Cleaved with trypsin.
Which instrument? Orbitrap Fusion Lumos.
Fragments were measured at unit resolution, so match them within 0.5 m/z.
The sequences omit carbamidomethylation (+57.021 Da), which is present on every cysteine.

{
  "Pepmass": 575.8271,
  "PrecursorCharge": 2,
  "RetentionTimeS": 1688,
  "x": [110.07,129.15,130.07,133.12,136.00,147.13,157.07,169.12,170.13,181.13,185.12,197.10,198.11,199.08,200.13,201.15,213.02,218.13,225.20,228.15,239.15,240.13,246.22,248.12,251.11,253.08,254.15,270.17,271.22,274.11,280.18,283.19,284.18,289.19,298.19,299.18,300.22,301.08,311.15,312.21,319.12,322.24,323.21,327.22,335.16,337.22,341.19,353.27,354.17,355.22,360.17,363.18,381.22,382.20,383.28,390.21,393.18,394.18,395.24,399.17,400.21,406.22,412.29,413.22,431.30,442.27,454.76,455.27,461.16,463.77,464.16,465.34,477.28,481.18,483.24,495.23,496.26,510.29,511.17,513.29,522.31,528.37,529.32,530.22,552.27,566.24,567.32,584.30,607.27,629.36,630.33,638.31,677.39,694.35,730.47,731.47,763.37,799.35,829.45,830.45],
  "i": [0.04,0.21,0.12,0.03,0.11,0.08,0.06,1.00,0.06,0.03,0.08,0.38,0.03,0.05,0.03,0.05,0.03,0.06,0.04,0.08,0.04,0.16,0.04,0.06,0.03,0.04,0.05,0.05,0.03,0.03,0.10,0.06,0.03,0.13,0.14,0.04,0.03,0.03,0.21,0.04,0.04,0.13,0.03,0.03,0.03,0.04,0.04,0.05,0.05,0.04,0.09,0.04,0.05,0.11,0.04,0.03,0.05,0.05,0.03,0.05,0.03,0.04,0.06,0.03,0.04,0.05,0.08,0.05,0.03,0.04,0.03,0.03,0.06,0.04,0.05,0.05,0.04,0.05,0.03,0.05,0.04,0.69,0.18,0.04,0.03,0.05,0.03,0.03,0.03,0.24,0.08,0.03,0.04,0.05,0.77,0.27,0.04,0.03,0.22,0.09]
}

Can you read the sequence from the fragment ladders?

At charge 2+, a precursor m/z of 575.8271 gives a neutral mass of 1149.640 Da.

y series, read from the C-terminus, starting from water plus a proton (19.018):
y1 147.13: +128.11 = K/Q
y2 218.13: +71.00 = A
y3 289.19: +71.06 = A
y4 360.17: +70.98 = A
y5 431.30: +71.13 = A
y6 528.37: +97.07 = P
y7 629.36: +100.99 = T
y8 730.47: +101.11 = T
y9 829.45: +98.98 = V
Subtract the last y ion from the whole peptide (MH+): 321.20 = a stretch of undetermined residues

The b ladder begins at 1.007 (a proton) and is read from the N-terminus:
b2 225.20: +224.19 = maybe H + S; order not shown
b3 322.24: +97.04 = P
b5 522.31: +200.07 = maybe A + E, or L/I + S, or T + V; order not shown

From these steps alone: <gap 224.19>PVTTPAAAA(K/Q).

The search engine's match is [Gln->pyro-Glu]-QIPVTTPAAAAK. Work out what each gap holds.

224.19 = [Gln->pyro-Glu]-QI (calculated 224.116)
Peptide mass: 1149.639 Da (calculated).

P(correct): 99%
Matched peaks:
730.47	y8
528.37	y6
197.10	a2
731.47	y8 13C
629.36	y7
829.45	y9
129.15	y1-18
529.32	y6 13C
322.24	b3
289.19	y3
830.45	y9 13C
360.17	y4
147.13	y1
630.33	y7 13C
218.13	y2
201.15	y2-17
522.31	b5
431.30	y5
225.20	b2